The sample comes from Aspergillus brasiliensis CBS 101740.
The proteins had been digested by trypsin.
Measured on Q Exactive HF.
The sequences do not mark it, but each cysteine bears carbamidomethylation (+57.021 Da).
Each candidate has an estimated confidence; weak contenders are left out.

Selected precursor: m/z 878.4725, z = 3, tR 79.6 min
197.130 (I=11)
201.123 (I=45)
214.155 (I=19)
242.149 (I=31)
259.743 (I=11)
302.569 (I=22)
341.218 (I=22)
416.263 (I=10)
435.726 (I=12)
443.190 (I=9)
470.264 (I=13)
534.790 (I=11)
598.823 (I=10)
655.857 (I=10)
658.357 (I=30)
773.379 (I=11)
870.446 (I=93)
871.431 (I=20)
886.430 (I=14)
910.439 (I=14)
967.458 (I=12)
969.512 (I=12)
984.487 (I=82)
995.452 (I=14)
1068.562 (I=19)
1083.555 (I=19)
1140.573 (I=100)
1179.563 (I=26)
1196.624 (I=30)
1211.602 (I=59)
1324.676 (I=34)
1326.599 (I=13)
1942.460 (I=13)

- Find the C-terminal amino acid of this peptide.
  R, arginine.

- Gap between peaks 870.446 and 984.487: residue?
  Gap of 114.041 observed, consistent with residue mass 114.043 for asparagine (N).

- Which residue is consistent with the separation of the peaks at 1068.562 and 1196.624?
  Measured gap 128.062 versus residue mass 128.059: a match to glutamine (Q).

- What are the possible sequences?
  QLVAATGLNAEQILAGVNPDNQAAVR
Confidence: high

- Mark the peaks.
  416.263 [y4+], 658.357 [y6+], 773.379 [y7+], 870.446 [y8+], 435.726 [y8++], 984.487 [y9+], 1083.555 [y10+], 1140.573 [y11+], 1211.602 [y12+], 1324.676 [y13+], 242.149 [b2+], 341.218 [b3+], 1068.562 [b11+], 1196.624 [b12+], 967.458 [y9-NH3+], 214.155 [a2+], 443.190 [internal NAEQ]

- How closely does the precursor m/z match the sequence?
  Calculated m/z: 878.4717; error: +0.9 ppm.

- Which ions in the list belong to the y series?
  y4, y6, y7, y8, y9, y10, y11, y12 and y13.

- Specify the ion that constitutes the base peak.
  Ion y11+ is the peak at m/z 1140.573: the last 11 residues (GVNPDNQAAVR), charge 1+.

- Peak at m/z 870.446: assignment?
  The signal at m/z 870.446 is annotated y8+: the last 8 residues (PDNQAAVR), charge 1+.